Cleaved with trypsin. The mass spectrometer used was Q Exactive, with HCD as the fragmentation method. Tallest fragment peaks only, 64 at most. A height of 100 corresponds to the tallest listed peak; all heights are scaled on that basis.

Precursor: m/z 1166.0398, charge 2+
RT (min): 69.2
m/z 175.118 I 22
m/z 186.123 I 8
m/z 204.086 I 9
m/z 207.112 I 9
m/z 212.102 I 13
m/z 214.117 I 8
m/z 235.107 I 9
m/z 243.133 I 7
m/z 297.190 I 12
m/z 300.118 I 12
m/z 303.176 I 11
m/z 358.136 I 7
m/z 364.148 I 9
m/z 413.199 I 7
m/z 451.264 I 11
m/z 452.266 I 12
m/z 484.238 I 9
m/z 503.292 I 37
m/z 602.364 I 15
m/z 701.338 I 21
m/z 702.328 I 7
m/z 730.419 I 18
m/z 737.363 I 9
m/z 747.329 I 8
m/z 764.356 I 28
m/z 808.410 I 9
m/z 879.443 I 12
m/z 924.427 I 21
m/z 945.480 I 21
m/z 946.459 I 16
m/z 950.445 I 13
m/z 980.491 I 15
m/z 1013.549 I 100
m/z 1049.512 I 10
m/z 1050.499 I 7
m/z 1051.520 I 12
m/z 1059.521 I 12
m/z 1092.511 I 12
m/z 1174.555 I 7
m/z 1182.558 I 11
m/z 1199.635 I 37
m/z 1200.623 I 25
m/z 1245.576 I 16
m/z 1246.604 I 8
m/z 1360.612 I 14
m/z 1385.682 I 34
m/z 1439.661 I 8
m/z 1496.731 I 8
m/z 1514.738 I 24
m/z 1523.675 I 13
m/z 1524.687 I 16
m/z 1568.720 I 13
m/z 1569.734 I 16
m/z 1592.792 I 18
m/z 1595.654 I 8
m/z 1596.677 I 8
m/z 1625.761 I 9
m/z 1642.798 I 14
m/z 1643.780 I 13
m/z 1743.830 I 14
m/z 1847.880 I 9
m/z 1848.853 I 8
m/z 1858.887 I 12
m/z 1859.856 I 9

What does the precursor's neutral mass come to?
Neutral mass: 2330.065 Da; formula: (m/z − 1.00728) × 2.

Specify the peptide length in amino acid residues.
Residues: 20.

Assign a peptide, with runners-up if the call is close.
- MVGGQDTQEGEWPWQVSIQR - 0.99

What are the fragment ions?
175.118  y1
214.117  int VGG
303.176  y2
358.136  int GGQD
503.292  y4
602.364  y5
730.419  y6
1013.549  y8
1199.635  y9
1385.682  y11
1496.731  y12-H2O
1514.738  y12
1625.761  y13-NH3
1642.798  y13
1743.830  y14
1858.887  y15

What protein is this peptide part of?
Serine protease 27 (PRSS27, Q9BQR3), residues 35 to 54.

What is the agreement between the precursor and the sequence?
The deviation from the calculated m/z of 1166.0448 is -4.3 ppm.

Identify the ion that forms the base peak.
The ion at m/z 1013.549 is y8, corresponding to the last 8 residues (PWQVSIQR), charge 1+.